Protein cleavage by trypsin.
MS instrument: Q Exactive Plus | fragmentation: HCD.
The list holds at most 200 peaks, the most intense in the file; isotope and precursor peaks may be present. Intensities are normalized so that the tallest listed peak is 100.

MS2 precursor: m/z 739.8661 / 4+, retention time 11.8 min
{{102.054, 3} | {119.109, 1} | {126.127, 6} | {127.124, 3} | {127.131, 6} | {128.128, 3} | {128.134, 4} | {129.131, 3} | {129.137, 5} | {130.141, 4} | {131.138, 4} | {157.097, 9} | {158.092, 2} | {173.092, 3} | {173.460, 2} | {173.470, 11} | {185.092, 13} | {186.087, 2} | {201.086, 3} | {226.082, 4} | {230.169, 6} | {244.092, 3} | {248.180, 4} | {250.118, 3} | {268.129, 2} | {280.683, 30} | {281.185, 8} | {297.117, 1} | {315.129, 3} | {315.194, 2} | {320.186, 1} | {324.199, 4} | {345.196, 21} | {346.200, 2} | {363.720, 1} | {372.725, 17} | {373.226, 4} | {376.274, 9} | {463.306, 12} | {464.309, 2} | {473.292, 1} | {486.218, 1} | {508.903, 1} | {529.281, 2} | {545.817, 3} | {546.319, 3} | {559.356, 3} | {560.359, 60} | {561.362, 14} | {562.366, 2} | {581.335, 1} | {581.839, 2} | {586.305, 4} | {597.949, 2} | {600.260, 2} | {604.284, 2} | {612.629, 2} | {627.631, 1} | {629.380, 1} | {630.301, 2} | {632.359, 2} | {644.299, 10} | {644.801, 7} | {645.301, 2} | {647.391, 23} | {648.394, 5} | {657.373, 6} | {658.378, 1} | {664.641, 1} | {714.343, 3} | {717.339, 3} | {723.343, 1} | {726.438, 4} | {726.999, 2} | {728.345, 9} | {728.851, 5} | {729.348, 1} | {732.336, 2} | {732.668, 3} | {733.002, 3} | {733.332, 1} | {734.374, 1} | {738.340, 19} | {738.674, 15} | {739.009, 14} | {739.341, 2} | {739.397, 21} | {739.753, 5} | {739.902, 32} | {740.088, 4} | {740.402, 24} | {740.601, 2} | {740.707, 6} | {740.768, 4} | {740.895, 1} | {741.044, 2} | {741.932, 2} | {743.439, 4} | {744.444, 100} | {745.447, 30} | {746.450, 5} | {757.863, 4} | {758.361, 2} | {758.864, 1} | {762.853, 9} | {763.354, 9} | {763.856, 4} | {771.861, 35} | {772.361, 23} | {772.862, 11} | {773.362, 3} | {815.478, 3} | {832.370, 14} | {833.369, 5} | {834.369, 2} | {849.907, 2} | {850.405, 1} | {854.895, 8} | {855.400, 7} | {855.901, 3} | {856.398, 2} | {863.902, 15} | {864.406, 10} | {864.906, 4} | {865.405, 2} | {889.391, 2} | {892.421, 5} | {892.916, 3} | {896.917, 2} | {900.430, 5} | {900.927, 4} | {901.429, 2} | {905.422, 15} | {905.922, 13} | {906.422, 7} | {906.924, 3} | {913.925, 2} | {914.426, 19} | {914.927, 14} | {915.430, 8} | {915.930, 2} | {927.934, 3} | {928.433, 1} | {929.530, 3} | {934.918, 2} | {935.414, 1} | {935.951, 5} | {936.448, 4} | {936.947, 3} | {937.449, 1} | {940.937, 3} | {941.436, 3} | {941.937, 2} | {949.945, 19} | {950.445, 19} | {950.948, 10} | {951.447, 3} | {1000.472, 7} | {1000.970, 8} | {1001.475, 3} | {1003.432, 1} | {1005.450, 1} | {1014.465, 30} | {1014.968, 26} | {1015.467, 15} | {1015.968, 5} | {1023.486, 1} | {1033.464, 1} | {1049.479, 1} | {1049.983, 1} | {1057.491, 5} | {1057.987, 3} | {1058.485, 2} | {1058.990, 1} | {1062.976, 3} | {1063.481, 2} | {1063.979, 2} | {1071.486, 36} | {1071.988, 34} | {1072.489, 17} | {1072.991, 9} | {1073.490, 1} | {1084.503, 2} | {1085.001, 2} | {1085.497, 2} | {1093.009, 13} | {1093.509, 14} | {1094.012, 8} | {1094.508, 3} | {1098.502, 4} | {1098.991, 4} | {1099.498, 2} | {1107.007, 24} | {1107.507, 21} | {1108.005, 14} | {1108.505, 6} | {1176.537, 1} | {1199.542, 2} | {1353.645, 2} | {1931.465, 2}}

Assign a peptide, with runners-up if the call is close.
[TMT6plex]-DPSGMDGNQRPASPSTAENAPSPSK[TMT6plex], probability 99%

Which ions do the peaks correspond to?
y(5) = 744.444; y(3) = 560.359; b(19)(2+) = 1071.486; b(13)(2+) = 771.861; b(19)(2+) M+1 = 1071.988; y(5) M+1 = 745.447; y(3)(2+) = 280.683; b(18)(2+) = 1014.465; b(18)(2+) M+1 = 1014.968; b(20)(2+) = 1107.007; b(13)(2+) M+1 = 772.361; y(4) = 647.391; b(1) = 345.196; b(20)(2+) M+1 = 1107.507; b(17)(2+) = 949.945; b(16)(2+) = 914.426; b(17)(2+) M+1 = 950.445; y(5)(2+) = 372.725; b(19)(2+) M+2 = 1072.489; b(16)-H2O(2+) = 905.422; b(18)(2+) M+2 = 1015.467; b(15)(2+) = 863.902; b(6) = 832.370; y(3) M+1 = 561.362; b(20)(2+) M+2 = 1108.005; b(16)(2+) M+1 = 914.927; internal-PS = 185.092; b(16)-H2O(2+) M+1 = 905.922; y(2) = 463.306; b(13)(2+) M+2 = 772.862; b(10)(2+) = 644.299; b(17)(2+) M+2 = 950.948; b(15)(2+) M+1 = 864.406; y(1) = 376.274; b(12)(2+) = 728.345; b(13)-H2O(2+) M+1 = 763.354; b(19)(2+) M+3 = 1072.991; internal-PS-CO = 157.097; b(13)-H2O(2+) = 762.853; b(16)(2+) M+2 = 915.430; y(3)(2+) M+1 = 281.185; b(15)-H2O(2+) = 854.895; b(15)-H2O(2+) M+1 = 855.400; b(16)-H2O(2+) M+2 = 906.422; b(10)(2+) M+1 = 644.801; cleaved tag = 230.169; b(20)(2+) M+3 = 1108.505; reporter = 127.131; reporter = 126.127; y(4) M+1 = 648.394; y(5) M+2 = 746.450; b(12)(2+) M+1 = 728.851; b(18)(2+) M+3 = 1015.968; reporter = 129.137; b(6) M+1 = 833.369; y(4)(2+) = 324.199; b(20)-NH3(2+) = 1098.502; reporter = 131.138; y(5)(2+) M+1 = 373.226; reporter = 128.134; y(5)-H2O = 726.438; b(4) = 586.305; b(15)(2+) M+2 = 864.906; reporter = 130.141; b(13)-H2O(2+) M+2 = 763.856; internal-EN-H2O = 226.082; reporter = 127.124; y(7) = 929.530; internal-AE = 201.086; internal-EN = 244.092; immonium E = 102.054; reporter = 129.131; y(6) = 815.478; b(17)-H2O(2+) M+1 = 941.436; b(17)(2+) M+3 = 951.447; b(15)-H2O(2+) M+2 = 855.901; b(17)-H2O(2+) = 940.937; internal-AEN = 315.129; reporter = 128.128; b(16)-H2O(2+) M+3 = 906.924; internal-TA = 173.092; b(19)-NH3(2+) = 1062.976; b(13)(2+) M+3 = 773.362; b(5) = 717.339; b(19)-NH3(2+) M+1 = 1063.481; b(3) = 529.281; b(10)(2+) M+2 = 645.301; internal-PSTAEN = 600.260; b(16)(2+) M+3 = 915.930; b(19)-NH3(2+) M+2 = 1063.979; b(7) = 889.391; b(15)-H2O(2+) M+3 = 856.398; y(4)-H2O(2+) = 315.194; b(17)-H2O(2+) M+2 = 941.937; b(15)(2+) M+3 = 865.405; b(1) M+1 = 346.200; y(2) M+1 = 464.309; internal-NA = 186.087; internal-NA-CO = 158.092; b(6) M+2 = 834.369; y(3) M+2 = 562.366; b(12)(2+) M+2 = 729.348; internal-AEN-H2O = 297.117; internal-PSTAE = 486.218; y(4)-H2O = 629.380; b(8) = 1003.432; y(5)-H2O(2+) = 363.720